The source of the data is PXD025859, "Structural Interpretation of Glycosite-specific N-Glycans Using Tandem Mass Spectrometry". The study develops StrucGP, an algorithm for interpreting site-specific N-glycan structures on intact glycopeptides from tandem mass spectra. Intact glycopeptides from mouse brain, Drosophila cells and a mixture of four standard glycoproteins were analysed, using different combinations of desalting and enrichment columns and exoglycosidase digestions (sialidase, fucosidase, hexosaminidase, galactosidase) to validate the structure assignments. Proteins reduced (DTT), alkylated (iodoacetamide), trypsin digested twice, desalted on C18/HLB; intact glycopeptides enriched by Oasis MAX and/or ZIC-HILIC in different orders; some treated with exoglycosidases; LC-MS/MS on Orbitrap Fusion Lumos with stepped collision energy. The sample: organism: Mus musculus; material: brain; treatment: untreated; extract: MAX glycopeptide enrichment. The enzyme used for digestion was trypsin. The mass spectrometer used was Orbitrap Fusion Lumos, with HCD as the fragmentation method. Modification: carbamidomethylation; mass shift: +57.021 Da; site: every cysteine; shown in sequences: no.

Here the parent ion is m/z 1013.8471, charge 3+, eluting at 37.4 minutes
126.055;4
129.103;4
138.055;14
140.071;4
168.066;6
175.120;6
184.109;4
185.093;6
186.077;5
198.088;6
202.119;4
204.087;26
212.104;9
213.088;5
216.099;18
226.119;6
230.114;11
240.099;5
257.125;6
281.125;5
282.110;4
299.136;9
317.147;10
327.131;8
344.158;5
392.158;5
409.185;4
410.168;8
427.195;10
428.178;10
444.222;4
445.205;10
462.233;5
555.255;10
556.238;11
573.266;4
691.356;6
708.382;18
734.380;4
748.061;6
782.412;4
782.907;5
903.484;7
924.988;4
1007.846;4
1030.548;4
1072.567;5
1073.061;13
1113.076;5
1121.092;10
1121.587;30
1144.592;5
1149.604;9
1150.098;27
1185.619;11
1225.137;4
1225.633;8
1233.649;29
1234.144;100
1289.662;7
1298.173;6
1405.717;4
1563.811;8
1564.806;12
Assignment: QTSQQPAGPPAQQRPPPQ(+0.98)GGPPQPGPGPQR
Estimated confidence: 55%
Close rivals: QTSQQPAGPPAQQ(+0.98)RPPPQGGPPQPGPGPQR, 30%; QTSQQPAGPPAQ(+0.98)QRPPPQGGPPQPGPGPQR, 5%
The doubt is over which residue is modified.
Precursor neutral mass: 3038.519 Da
Peaks accounted for, assuming the first: 1234.144 is y25++; 1121.587 is y22++; 1150.098 is y23++; 216.099 is internal SQ; 708.382 is y7; 1073.061 is y21++; 1564.806 is y16; 556.238 is b5-NH3; 230.114 is b2; 1185.619 is y24++; 555.255 is b5-H2O; 427.195 is b4-H2O; 317.147 is b3; 445.205 is b4; 428.178 is b4-NH3; 299.136 is b3-H2O; 212.104 is b2-H2O; 1225.633 is y25-NH3++; 1289.662 is y26-NH3++; 175.120 is y1; 198.088 is internal SQ-H2O; 1298.173 is y26++; 257.125 is internal QQ; 226.119 is internal QP; 691.356 is y7-NH3; 344.158 is internal SQQ; 782.907 is y16++; 1113.076 is y22-NH3++; 213.088 is b2-NH3; 1144.592 is y12; 924.988 is y18++; 734.380 is y15++; 1007.846 is p-H2O+++; 573.266 is b5; 1030.548 is y10; 1405.717 is y28++; 202.119 is a2